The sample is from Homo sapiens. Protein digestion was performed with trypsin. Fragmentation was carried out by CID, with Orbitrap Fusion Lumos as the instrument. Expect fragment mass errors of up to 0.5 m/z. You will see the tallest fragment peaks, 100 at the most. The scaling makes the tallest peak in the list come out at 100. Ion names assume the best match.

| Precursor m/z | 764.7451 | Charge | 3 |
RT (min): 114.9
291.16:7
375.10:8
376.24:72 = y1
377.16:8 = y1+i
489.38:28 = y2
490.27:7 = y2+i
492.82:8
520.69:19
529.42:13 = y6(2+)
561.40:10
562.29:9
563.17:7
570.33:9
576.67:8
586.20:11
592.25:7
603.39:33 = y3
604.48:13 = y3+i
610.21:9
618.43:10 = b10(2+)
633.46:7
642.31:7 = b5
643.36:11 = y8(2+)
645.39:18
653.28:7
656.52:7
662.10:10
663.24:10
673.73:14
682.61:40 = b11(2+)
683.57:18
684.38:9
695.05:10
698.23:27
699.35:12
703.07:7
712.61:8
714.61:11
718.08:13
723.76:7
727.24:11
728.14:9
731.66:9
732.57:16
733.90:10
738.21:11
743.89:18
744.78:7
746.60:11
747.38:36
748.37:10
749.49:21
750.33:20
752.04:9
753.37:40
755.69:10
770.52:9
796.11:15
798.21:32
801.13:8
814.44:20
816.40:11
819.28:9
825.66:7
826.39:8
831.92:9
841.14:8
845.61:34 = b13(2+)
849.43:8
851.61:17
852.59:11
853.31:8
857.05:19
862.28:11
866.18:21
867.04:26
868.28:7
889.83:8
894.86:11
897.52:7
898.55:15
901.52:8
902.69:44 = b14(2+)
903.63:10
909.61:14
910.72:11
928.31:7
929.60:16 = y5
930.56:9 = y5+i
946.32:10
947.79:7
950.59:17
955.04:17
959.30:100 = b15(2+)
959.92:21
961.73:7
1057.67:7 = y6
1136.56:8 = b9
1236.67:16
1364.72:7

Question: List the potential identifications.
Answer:
1. WLQLTHEVEVQYYNIK(tmt) (0.99)

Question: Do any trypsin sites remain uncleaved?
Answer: No.

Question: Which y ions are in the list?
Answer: y1, y2, y3, y5, y6 and y8.

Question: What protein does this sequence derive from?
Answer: Stromal interaction molecule 1 (STIM1, Q13586), residues 350 to 365 (other genes whose proteins hold it: 1).